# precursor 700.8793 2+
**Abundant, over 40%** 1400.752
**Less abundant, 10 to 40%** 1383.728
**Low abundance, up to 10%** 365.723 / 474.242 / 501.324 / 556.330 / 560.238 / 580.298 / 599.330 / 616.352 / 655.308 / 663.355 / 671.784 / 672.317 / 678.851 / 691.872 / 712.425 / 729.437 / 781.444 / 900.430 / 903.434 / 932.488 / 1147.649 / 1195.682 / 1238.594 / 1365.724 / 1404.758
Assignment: QLVESDIN[+0.9840]GLRR [probable, 90%]
Matched intensity: 66%
Bonds covered: 3 of 11
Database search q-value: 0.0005
Neutral mass: 1399.744 Da
Order taken from the database: Q1-D6, G9-R12
Ion assignments: 501.324 [y4] | 616.352 [y5 +N[+0.9840]] | 729.437 [y6 +I] | 672.317 [b6] | 900.430 [b8 +IN[+0.9840]] | 599.330 [y5-NH3] | 691.872 [p-H2O++] | 1400.752 [p]

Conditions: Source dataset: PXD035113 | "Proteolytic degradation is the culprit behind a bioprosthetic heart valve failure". organism=Homo sapiens. Proteins were proteolysed with trypsin. Tandem mass spectra were obtained on maXis.